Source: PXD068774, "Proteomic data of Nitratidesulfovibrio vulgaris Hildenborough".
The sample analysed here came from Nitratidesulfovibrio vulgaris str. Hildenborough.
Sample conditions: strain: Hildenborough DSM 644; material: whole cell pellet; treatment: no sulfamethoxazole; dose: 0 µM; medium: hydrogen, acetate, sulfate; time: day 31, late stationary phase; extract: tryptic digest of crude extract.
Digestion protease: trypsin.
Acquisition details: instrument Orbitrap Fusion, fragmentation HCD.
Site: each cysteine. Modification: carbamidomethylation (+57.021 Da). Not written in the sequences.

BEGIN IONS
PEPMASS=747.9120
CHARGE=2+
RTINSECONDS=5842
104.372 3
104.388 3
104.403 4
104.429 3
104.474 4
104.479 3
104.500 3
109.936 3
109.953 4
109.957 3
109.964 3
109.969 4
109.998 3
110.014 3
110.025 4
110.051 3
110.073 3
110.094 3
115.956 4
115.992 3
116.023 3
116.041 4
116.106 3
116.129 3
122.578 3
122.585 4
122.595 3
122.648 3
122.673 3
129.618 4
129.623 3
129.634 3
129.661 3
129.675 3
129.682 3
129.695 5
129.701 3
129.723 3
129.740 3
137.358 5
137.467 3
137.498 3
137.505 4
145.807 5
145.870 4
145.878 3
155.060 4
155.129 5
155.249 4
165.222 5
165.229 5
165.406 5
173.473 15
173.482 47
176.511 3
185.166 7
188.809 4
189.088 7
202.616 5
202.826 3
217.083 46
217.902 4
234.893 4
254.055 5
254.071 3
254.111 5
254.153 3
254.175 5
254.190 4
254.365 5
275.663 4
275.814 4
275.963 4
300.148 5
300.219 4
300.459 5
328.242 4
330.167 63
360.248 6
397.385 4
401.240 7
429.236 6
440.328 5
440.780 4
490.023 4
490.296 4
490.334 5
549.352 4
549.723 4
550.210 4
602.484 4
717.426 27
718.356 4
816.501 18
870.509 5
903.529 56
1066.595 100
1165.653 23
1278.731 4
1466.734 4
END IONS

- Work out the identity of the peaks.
  189.088 → a2
217.083 → b2
330.167 → b3
401.240 → a4
429.236 → b4
717.426 → y6
816.501 → y7
903.529 → y8
1066.595 → y9
1165.653 → y10
1278.731 → y11

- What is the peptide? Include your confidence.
  SELVYSVTNILTR [0.99]